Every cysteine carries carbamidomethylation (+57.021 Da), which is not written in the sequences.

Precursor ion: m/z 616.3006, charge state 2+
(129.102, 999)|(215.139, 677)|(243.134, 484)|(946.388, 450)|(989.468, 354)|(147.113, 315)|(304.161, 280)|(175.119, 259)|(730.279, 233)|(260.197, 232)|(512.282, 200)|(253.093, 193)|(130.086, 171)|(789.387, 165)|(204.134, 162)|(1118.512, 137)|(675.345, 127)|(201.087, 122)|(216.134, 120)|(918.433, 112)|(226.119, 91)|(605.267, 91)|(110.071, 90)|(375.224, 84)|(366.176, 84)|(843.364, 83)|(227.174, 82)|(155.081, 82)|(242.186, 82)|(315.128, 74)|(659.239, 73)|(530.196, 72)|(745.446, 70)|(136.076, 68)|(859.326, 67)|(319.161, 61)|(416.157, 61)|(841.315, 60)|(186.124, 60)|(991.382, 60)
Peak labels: 147.113 (y1 +K) | 260.197 (y2 +I) | 375.224 (y3 +D) | 512.282 (y4 +H) | 675.345 (y5 +Y) | 789.387 (y6 +N) | 918.433 (y7 +E) | 989.468 (y8 +A) | 1118.512 (y9 +E) | 243.134 (b2 +LE) | 129.102 (y1-H2O) | 130.086 (y1-NH3) | 242.186 (y2-H2O) | 215.139 (a2) | 201.087 (internal EA) | 253.093 (internal HD) | 315.128 (internal AEN) | 366.176 (internal HDI) | 416.157 (internal YHD) | 530.196 (internal NYHD) | 110.071 (immonium H) | 136.076 (immonium Y)
Rank 1: LEAENYHDIK
Assignment confidence: confident, 99%
Next best: none
PTMs: none | Formula: C54H82N14O19 | Share of listed intensity explained: 67% | Backbone bonds with an ion: 9 of 9 | Order not fixed by the main ion series: none

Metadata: Material from Homo sapiens was analysed. Sample details: clinical group: histologically normal; time: adult; material: frontal cortex; extract: basic reversed-phase peptide fractionation; method: basic reversed-phase fractionation, LTQ Orbitrap Elite; fraction: 13. Which fragmentation method? HCD.